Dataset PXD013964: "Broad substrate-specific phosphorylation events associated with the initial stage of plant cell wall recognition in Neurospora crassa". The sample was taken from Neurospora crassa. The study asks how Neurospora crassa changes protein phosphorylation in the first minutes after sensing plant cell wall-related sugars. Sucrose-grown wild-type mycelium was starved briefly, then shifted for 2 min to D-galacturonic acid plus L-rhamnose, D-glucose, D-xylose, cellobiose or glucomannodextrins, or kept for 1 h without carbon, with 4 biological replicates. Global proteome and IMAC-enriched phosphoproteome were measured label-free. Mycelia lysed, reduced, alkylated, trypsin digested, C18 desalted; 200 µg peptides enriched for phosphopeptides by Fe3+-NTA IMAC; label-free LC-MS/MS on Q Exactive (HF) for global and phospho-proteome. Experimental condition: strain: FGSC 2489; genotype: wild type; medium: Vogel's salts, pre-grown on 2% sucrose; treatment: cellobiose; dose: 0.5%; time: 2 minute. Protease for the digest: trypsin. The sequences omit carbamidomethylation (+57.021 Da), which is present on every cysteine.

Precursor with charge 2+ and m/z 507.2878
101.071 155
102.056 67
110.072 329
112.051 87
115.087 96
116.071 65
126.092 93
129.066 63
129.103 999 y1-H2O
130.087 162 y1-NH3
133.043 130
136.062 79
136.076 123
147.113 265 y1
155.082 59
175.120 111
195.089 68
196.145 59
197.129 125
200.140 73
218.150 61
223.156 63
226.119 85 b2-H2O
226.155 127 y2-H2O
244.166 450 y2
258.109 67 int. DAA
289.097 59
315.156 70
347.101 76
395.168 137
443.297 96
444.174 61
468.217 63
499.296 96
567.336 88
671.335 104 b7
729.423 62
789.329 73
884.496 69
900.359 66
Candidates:
- KDAAADVVPK, strong
PTMs: none; Calculated mass: 1012.5553 Da; Precursor error: +5.7 ppm; Bonds covered: 3 of 9; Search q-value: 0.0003; From protein: Chromo domain-containing protein (NCU08362, V5IQU3); Position in protein: 185-194; Protein's organism: Neurospora crassa; Observed mass: 1012.561 Da; Stretches of unproven order: K1-V7